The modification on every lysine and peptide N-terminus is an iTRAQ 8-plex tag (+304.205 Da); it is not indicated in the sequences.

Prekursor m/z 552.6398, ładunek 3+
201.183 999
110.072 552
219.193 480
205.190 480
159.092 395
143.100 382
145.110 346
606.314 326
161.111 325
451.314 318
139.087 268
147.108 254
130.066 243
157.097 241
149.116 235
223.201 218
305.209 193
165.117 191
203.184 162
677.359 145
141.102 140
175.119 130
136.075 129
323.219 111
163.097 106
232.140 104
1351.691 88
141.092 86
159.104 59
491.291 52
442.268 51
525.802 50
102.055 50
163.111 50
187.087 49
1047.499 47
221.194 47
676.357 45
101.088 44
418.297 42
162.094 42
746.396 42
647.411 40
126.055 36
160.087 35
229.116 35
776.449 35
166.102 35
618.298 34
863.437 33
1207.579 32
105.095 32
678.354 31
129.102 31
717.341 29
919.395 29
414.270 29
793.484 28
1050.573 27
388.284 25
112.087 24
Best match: WDAWEGRK
Chance of being right: 0.95
Modifications: only the fixed ones; Molecular formula: C62[13C]14H114N20[15N]2O19; Theoretical neutral mass: 1654.9041 Da; Precursor error: -3.9 ppm; Share of listed intensity explained: 17%; Protein's organism: Acanthochromis polyacanthus; Stretches of unproven order: E5-R7
Ions assigned:
201.183 999 = unassigned
110.072 552 = unassigned
219.193 480 = unassigned
205.190 480 = unassigned
159.092 395 = imm W
143.100 382 = unassigned
145.110 346 = unassigned
606.314 326 = b2
161.111 325 = unassigned
451.314 318 = y1
139.087 268 = unassigned
147.108 254 = unassigned
130.066 243 = unassigned
157.097 241 = unassigned
149.116 235 = unassigned
223.201 218 = unassigned
305.209 193 = unassigned
165.117 191 = unassigned
203.184 162 = unassigned
677.359 145 = b3
141.102 140 = unassigned
175.119 130 = unassigned
136.075 129 = unassigned
323.219 111 = unassigned
163.097 106 = unassigned
232.140 104 = unassigned
1351.691 88 = unassigned
141.092 86 = unassigned
159.104 59 = unassigned
491.291 52 = b1
442.268 51 = unassigned
525.802 50 = y6++
102.055 50 = imm E
163.111 50 = unassigned
187.087 49 = unassigned
1047.499 47 = unassigned
221.194 47 = unassigned
676.357 45 = unassigned
101.088 44 = unassigned
418.297 42 = unassigned
162.094 42 = unassigned
746.396 42 = unassigned
647.411 40 = y3-NH3
126.055 36 = unassigned
160.087 35 = unassigned
229.116 35 = unassigned
776.449 35 = y4-NH3
166.102 35 = unassigned
618.298 34 = unassigned
863.437 33 = b4
1207.579 32 = unassigned
105.095 32 = unassigned
678.354 31 = unassigned
129.102 31 = unassigned
717.341 29 = unassigned
919.395 29 = unassigned
414.270 29 = unassigned
793.484 28 = y4
1050.573 27 = unassigned
388.284 25 = unassigned
112.087 24 = imm R-NH3

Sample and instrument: The sample is from Acanthochromis polyacanthus. Sample details: material: whole brain; time: juvenile, 5 weeks old; extract: protein, tryptic peptides, SCX fractionated; mixed channels: control and elevated CO2 (short-term, long-term, inter-generational) for sensitive and tolerant parental phenotypes. Digestion was done with trypsin. Spectra were acquired on Q Exactive HF.